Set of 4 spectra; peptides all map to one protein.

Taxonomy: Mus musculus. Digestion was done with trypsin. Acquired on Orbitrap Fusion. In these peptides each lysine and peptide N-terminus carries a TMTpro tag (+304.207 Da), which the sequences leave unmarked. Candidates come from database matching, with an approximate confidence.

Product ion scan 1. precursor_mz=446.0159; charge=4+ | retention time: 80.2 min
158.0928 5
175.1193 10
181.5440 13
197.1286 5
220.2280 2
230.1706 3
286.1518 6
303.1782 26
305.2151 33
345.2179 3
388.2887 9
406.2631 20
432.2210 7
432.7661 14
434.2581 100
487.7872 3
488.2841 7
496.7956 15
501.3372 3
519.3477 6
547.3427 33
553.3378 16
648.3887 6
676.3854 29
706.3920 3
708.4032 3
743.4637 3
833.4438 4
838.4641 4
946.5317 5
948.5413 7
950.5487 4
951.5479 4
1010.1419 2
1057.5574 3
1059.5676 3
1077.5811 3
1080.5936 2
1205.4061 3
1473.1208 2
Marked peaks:
175.1193	y1
303.1782	y2
432.2210	y3
432.7661	y4²⁺
496.7956	y5²⁺
553.3378	y6²⁺
434.2581	b1
547.3427	b2
676.3854	b3
158.0928	y1-NH3
286.1518	y2-NH3
487.7872	y5-H2O²⁺
488.2841	y5-NH3²⁺
406.2631	a1
519.3477	a2
648.3887	a3
305.2151	intact tag
Ranking:
  ELELQKEQR, probability 99%

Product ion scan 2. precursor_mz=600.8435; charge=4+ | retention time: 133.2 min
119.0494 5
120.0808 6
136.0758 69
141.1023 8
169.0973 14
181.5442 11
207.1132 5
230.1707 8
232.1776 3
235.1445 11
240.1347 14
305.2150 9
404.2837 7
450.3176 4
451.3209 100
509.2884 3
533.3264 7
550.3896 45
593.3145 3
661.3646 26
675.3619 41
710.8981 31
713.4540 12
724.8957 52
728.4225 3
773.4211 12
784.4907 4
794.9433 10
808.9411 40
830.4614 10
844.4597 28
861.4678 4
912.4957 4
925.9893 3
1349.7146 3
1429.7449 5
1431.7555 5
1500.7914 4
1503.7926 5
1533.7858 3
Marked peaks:
451.3209	y1
550.3896	y2
713.4540	y3
784.4907	y4
404.2837	b1
533.3264	b2
861.4678	b5
509.2884	b6²⁺
1349.7146	b9
675.3619	b9²⁺
724.8957	b10²⁺
773.4211	b11²⁺
808.9411	b12²⁺
844.4597	b13²⁺
925.9893	b14²⁺
728.4225	b4-H2O
593.3145	b8-NH3²⁺
1431.7555	b10-NH3
141.1023	internal-PA-CO
169.0973	internal-PA
240.1347	internal-PAA
120.0808	immonium F
136.0758	immonium Y
305.2150	intact tag
Ranking:
  VEVNDRQGFVPAAYVK, probability 99%

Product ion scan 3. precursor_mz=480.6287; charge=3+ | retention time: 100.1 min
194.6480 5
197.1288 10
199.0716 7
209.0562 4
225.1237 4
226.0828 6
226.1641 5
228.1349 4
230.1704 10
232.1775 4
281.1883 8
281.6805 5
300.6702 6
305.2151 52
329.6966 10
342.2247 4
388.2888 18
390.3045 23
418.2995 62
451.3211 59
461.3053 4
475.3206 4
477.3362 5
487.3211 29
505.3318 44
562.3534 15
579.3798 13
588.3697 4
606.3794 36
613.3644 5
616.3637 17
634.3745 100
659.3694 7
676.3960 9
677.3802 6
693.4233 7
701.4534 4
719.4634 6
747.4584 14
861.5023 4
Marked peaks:
451.3211	y1
226.1641	y1²⁺
579.3798	y2
693.4233	y3
418.2995	b1
505.3318	b2
634.3745	b3
747.4584	b4
861.5023	b5
562.3534	y2-NH3
281.6805	y2-NH3²⁺
676.3960	y3-NH3
487.3211	b2-H2O
616.3637	b3-H2O
390.3045	a1
477.3362	a2
606.3794	a3
719.4634	a4
228.1349	internal-LN
305.2151	intact tag
Ranking:
  LSELNQK, probability 98%

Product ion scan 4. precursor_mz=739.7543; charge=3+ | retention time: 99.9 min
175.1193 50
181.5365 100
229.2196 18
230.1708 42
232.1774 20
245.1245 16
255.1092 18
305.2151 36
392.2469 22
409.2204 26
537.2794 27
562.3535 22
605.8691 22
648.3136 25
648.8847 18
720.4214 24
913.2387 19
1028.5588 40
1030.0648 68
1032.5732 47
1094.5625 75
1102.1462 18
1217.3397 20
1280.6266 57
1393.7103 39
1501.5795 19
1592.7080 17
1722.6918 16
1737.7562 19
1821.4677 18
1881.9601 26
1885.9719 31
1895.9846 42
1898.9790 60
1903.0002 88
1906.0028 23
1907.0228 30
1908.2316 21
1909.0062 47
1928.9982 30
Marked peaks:
175.1193	y1
409.2204	y3
537.2794	y4
1094.5625	y9
1280.6266	y11
1393.7103	y12
392.2469	b1
562.3535	b5²⁺
605.8691	b6²⁺
720.4214	b8²⁺
245.1245	y2-NH3
648.3136	y5-NH3
305.2151	intact tag
Ranking:
  SKLGESQTLQQFSR, probability 99%

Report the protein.
Spectrin alpha chain, non-erythrocytic 1 (Sptan1, P16546).